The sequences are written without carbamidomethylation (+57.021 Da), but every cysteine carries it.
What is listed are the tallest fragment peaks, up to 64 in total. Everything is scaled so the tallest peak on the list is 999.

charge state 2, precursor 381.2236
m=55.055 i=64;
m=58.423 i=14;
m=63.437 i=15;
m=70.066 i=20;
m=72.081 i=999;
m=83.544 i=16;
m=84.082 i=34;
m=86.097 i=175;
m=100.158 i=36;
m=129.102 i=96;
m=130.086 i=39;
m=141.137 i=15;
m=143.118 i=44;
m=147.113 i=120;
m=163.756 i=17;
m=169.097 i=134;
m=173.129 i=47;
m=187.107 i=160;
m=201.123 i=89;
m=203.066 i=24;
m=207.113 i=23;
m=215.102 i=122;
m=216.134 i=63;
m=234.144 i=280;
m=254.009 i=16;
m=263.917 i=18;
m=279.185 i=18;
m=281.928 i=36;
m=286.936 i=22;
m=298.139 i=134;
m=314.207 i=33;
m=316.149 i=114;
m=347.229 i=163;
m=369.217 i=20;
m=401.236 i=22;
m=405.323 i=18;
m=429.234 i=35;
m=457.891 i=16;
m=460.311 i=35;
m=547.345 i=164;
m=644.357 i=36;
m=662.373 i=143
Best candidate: VDSLLSK 0.99
Formula: C33H60N8O12
Calculated mass: 760.4331 Da
Error: -0.6 ppm
Cleavages seen: 6 of 6
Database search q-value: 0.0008
Protein match: Cholesterol oxidase (ASPBRDRAFT_204420, A0A1L9URA2)
Position in protein: 1094-1100
Residues the ladder does not order: none
Peaks accounted for:
m=55.055 i=64 = none;
m=58.423 i=14 = none;
m=63.437 i=15 = none;
m=70.066 i=20 = none;
m=72.081 i=999 = Imm-V;
m=83.544 i=16 = none;
m=84.082 i=34 = Imm-K-17;
m=86.097 i=175 = Imm-L/I;
m=100.158 i=36 = none;
m=129.102 i=96 = y1-18;
m=130.086 i=39 = y1-17;
m=141.137 i=15 = none;
m=143.118 i=44 = none;
m=147.113 i=120 = y1;
m=163.756 i=17 = none;
m=169.097 i=134 = none;
m=173.129 i=47 = internal SL-28;
m=187.107 i=160 = a2;
m=201.123 i=89 = internal SL;
m=203.066 i=24 = internal DS;
m=207.113 i=23 = none;
m=215.102 i=122 = b2;
m=216.134 i=63 = y2-18;
m=234.144 i=280 = y2;
m=254.009 i=16 = none;
m=263.917 i=18 = none;
m=279.185 i=18 = none;
m=281.928 i=36 = none;
m=286.936 i=22 = none;
m=298.139 i=134 = internal DSL-18;
m=314.207 i=33 = internal SLL;
m=316.149 i=114 = internal DSL;
m=347.229 i=163 = y3;
m=369.217 i=20 = none;
m=401.236 i=22 = internal SLLS;
m=405.323 i=18 = none;
m=429.234 i=35 = internal DSLL;
m=457.891 i=16 = none;
m=460.311 i=35 = y4;
m=547.345 i=164 = y5;
m=644.357 i=36 = y6-18;
m=662.373 i=143 = y6

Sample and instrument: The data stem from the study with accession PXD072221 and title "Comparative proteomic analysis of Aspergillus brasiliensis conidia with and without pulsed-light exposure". Organism(s): Aspergillus brasiliensis CBS 101740. Proteolytic enzyme: trypsin. Instrument used: Q Exactive HF.